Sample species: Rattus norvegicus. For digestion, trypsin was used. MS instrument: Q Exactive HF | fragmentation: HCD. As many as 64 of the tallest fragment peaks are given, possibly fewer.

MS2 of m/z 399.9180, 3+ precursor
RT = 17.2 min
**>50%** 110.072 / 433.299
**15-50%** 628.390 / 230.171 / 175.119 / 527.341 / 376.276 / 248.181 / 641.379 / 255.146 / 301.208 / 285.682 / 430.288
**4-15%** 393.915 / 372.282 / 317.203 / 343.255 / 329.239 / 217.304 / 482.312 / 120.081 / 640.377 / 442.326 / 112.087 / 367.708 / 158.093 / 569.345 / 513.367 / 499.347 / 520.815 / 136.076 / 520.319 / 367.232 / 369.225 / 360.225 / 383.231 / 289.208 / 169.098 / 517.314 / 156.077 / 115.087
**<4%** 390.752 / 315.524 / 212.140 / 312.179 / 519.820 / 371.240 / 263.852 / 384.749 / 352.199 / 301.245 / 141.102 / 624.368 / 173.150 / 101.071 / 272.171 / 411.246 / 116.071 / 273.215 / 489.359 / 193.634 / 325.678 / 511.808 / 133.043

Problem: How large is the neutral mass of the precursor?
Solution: Evaluating 3 × (m/z − 1.00728) gives 1196.732 Da.

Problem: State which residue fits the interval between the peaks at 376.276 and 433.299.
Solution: Difference 57.023, in line with glycine (G) (residue mass 57.021).

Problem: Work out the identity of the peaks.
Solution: {"110.072": "imm(H)", "230.171": "tag ion", "285.682": "y3 2+", "301.245": "a1", "329.239": "b1", "376.276": "y1", "383.231": "b5 2+", "393.915": "prec-H2O 3+", "433.299": "y2", "442.326": "b2", "513.367": "b3", "628.390": "b4"}

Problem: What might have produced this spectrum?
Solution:
* (+229.16)-VIADHGK(+229.16) (firm)

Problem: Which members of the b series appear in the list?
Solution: b1, b2, b3, b4 and b5.

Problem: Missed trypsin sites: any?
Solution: No site was missed.

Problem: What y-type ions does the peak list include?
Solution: y1, y2 and y3.

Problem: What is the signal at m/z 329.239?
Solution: Identity of m/z 329.239: b1 - the first residue (V), charge 1+.